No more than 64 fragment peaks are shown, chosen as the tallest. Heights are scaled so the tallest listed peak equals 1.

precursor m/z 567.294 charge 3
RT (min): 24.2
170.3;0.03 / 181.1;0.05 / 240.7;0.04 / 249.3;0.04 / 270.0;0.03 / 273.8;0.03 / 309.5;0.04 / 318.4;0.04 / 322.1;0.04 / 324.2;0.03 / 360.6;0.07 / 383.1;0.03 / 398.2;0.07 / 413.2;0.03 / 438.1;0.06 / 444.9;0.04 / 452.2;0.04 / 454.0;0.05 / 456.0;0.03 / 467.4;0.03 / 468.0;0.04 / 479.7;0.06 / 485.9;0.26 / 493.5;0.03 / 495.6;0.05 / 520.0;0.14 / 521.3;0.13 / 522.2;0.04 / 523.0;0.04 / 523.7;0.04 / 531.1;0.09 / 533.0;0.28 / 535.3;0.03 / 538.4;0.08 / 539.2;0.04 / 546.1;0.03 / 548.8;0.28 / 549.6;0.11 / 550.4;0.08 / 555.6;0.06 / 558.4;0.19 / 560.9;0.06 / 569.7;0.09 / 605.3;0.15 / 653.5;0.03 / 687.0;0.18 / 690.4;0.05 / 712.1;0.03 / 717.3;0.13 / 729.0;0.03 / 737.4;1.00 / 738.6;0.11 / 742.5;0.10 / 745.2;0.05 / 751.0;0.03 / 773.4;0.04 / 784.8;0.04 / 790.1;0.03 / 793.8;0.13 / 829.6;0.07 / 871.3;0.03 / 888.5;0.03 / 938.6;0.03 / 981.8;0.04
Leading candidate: ILTYAVTGGYDEKNR, 0.99
Mods: none | Formula: C75H118N20O25 | Neutral mass: 1698.860 Da
Peak annotations: y8 at 938.6 | y10²⁺ at 569.7 | y11²⁺ at 605.3 | y12²⁺ at 687.0 | y13²⁺ at 737.4 | y14²⁺ at 793.8 | y9²⁺ or b10²⁺ at 520.0

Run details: The sample is from Trichococcus patagoniensis. The sample: strain: DSM 18806T; material: cells; treatment: growth at 30 °C; extract: French press lysate, in-gel tryptic digest; fraction: gel slice b. The protease here was trypsin. The instrument in this experiment was LTQ Orbitrap; ions were fragmented by CID. Fragment tolerance: 0.5 m/z.